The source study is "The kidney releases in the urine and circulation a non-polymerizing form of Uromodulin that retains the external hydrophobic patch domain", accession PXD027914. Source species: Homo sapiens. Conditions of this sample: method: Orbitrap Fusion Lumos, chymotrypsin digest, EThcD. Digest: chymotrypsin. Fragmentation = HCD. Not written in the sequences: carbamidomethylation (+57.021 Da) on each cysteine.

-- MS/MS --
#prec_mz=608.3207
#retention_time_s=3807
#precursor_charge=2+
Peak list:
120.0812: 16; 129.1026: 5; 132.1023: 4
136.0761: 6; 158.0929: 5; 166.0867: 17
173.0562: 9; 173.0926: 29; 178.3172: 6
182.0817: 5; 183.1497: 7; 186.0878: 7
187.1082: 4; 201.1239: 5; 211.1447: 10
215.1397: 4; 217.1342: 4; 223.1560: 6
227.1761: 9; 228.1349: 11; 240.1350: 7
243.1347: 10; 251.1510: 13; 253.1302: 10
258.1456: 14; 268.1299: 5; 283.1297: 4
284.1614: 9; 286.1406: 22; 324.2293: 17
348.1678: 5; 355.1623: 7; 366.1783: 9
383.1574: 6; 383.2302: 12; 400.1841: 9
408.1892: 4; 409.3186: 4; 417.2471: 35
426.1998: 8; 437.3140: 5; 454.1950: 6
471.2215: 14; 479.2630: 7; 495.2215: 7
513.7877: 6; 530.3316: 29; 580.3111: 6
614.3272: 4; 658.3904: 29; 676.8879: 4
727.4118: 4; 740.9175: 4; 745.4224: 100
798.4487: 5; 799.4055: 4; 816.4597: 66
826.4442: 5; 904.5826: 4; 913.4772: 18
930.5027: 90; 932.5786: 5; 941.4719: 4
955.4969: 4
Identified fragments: y1 +L 132.10; y3 +RE 417.25; y4 +I 530.33; y5 +Q 658.39; y6 +S 745.42; y7 +A 816.46; y8 +N 930.50; b2 +DG 173.06; b3 +L 286.14; b4 +N 400.18; b5 +A 471.22; b9 955.50; y2-18 243.13; y6-18 727.41; y7-18 798.45; y8-17 913.48; y9-17(2+) 513.79; b3-18 268.13; b4-17 383.16; b5-17 454.20; a3 258.15; internal NA-28 158.09; internal NA 186.09; internal LN 228.13
Possible identities: {"DGLNASQIREL": "99%"}
Modified residues: none | Monoisotopic mass: 1214.6255 Da | Precursor error: +1.1 ppm | Matched intensity: 63% | Backbone bonds with an ion: 9 of 10 | Protein's organism: Homo sapiens | Order not shown by the fragments: D1-G2